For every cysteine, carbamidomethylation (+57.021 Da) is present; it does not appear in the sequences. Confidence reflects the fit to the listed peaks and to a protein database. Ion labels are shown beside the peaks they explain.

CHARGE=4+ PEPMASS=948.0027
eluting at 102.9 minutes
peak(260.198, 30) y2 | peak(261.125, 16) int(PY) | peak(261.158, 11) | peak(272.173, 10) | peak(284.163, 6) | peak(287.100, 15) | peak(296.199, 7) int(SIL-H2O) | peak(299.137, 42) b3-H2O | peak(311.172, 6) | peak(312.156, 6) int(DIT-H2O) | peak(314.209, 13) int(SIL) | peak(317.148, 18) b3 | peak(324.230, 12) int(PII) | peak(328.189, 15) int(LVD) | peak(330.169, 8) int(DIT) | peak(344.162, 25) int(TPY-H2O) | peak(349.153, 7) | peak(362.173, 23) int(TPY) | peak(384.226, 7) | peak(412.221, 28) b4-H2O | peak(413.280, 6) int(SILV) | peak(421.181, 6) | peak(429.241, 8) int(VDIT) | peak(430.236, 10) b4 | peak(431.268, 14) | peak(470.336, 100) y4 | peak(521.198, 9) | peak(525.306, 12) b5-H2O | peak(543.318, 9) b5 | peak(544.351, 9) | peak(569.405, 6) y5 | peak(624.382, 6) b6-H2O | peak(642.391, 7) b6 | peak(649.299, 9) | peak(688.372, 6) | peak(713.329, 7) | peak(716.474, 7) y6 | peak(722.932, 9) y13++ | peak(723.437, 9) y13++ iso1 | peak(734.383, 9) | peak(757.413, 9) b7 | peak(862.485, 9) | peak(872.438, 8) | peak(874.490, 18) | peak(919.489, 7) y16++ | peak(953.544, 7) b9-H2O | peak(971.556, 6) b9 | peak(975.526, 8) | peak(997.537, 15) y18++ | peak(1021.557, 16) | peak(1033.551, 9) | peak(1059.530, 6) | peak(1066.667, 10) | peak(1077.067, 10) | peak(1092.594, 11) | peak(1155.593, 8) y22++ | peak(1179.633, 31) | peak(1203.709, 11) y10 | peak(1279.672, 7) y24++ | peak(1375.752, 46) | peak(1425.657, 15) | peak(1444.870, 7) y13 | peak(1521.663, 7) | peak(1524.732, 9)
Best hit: TQSILVDITPYTFGTSAVGDYDGAIHHNVFVPIIK (90%)
Chemical formula: C175H266N42O52
Theoretical neutral mass: 3787.9461 Da
Explained intensity: 60%
Measured neutral mass: 3787.982 Da
Order taken from the database: T1-S3, I8-T9, P10-Y11, T12-F13, G14-A17, V18-G19, D20-D22, G23-I25, H26-V29, P32-I33, I34-K35

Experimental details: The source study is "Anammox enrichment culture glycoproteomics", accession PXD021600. The study's record names Candidatus Kuenenia stuttgartensis and Candidatus Brocadia sapporoensis. Bead-beating lysis, TCA precipitation, reduction/alkylation, trypsin digestion, HLB desalting, optional ZIC glycopeptide enrichment or in-gel digestion; nanoLC C18 on Q Exactive Plus, DDA top10 (MS2 17K or 140K resolution). Protease: trypsin. Peptide fragmentation: HCD.